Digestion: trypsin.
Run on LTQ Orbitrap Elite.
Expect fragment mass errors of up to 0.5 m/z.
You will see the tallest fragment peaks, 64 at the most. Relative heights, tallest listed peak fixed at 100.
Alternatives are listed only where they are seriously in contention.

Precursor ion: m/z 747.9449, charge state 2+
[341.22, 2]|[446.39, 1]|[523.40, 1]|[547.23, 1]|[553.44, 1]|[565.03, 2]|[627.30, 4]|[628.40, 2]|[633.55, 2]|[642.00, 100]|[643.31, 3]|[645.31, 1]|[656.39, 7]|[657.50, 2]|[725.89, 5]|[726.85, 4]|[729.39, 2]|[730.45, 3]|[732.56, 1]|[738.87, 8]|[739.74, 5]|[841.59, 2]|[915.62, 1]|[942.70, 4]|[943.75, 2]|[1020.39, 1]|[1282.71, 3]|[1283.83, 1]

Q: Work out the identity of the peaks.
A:
m/z 446.39: y4
m/z 642.00: y11^2
m/z 656.39: y6
m/z 657.50: y6 13C
m/z 738.87: p-H2O^2
m/z 841.59: y7
m/z 942.70: y8
m/z 943.75: y8 13C
m/z 1282.71: y11
m/z 1283.83: y11 13C

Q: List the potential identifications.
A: LVPGWTK(+57.02)PITIGR
Confidence: 90%
Close rivals: none in contention